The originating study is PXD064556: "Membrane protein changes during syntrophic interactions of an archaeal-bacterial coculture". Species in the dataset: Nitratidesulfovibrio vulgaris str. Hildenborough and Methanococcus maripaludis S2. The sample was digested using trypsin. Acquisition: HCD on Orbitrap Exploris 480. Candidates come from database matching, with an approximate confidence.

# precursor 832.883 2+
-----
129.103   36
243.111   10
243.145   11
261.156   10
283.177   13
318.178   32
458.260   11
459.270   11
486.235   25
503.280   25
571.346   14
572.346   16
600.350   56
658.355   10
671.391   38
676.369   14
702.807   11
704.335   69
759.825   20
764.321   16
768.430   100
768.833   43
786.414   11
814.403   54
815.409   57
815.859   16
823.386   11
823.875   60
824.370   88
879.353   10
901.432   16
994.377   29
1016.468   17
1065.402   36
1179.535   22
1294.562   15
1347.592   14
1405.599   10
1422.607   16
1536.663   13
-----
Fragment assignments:
y1-H2O: 129.103
internal NQ: 243.111
b2: 243.145
y2: 261.156
internal PGK: 283.177
y3: 318.178
b4: 486.235
y6: 600.350
y7: 671.391
b13²⁺: 702.807
b14²⁺: 759.825
b6: 764.321
y14²⁺: 768.833
y8: 786.414
p-H2O²⁺: 823.875
p-NH3²⁺: 824.370
b7: 879.353
y9: 901.432
b8: 994.377
y10: 1016.468
b9: 1065.402
y11: 1179.535
y12: 1294.562
b12: 1347.592
y13-NH3: 1405.599
y13: 1422.607
y14: 1536.663
Matches:
1. KNQDYDDDAPGKGNK (very high, 99%)
Mods: none
Formula: C68H105N21O28
Explained intensity: 62%
Cleavages seen: 12 of 14
Source protein: Uncharacterized protein (DVU_3117, Q726J0)
Residues: 173-187
Observed mass: 1663.751 Da
Residues the ladder does not order: P10-K12